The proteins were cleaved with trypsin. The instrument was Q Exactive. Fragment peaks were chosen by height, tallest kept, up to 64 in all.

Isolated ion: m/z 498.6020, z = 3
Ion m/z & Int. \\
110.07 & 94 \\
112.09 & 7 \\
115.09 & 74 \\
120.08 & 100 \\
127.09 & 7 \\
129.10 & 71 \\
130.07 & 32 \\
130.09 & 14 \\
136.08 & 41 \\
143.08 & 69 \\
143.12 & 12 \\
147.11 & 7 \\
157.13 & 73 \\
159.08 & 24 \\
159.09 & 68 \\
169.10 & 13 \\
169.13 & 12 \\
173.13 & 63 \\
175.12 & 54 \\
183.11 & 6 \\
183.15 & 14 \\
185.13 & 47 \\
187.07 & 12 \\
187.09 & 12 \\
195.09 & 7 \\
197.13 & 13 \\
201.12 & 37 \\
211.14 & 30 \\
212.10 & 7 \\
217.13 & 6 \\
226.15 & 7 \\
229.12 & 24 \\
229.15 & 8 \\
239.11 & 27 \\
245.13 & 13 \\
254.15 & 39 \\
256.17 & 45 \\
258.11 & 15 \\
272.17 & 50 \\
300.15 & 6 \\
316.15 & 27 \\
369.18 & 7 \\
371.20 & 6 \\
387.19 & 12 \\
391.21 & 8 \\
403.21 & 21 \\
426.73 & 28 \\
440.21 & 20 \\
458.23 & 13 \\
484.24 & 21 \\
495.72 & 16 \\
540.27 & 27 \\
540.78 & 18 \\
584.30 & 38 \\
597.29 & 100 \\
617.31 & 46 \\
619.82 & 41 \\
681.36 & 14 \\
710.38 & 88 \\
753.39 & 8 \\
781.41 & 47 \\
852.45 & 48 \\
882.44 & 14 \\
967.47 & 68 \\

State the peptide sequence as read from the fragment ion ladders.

The precursor appears at m/z 498.6020 with charge 3+; its neutral mass is 1492.784 Da.

y series, read from the C-terminus, beginning at water plus a proton (19.018):
y1 175.12: +156.10 = R
y2 272.17: +97.05 = P
y3 403.21: +131.04 = M
y4 540.27: +137.06 = H
y5 597.29: +57.02 = G
y6 710.38: +113.09 = L/I
y7 781.41: +71.03 = A
y8 852.45: +71.04 = A
y9 967.47: +115.02 = D
End of the y ladder to MH+: 526.32 = a stretch that the mass alone does not identify

b series, N-terminal end first, starting from the mass of a proton (1.007):
b2 143.08: +142.07 = perhaps A + A
b3 256.17: +113.09 = L/I

The complement of y 967.47 lies 271.16 from b 256.17: a stretch that the mass alone does not identify

These steps get as far as [142.07]L[271.16]DAALGHMPR, leaving the gaps open. L = Leu or Ile.

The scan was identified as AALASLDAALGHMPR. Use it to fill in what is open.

AA weighs 142.074, for the gap of 142.07.
ASL weighs 271.153, for the gap of 271.16.
Calculated mass 1492.782 Da; observed 1492.784 Da.

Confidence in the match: 99%
Fragment ions: 175.12: y1 | 272.17: y2 | 403.21: y3 | 540.27: y4 | 597.29: y5 | 710.38: y6 | 781.41: y7 | 391.21: y7^2+ | 852.45: y8 | 426.73: y8^2+ | 967.47: y9 | 484.24: y9^2+ | 540.78: y10^2+ | 584.30: y11^2+ | 619.82: y12^2+ | 143.08: b2 | 256.17: b3 | 115.09: a2 | 157.13: internal AL-28 | 159.08: internal AS | 173.13: internal SL-28 | 183.11: internal SL-18 | 185.13: internal AL | 187.07: internal DA | 195.09: internal GH | 201.12: internal SL | 229.12: internal LD | 258.11: internal DAA | 300.15: internal LDA | 316.15: internal SLD | 371.20: internal LDAA | 387.19: internal ASLD | 110.07: immonium H | 112.09: immonium R-17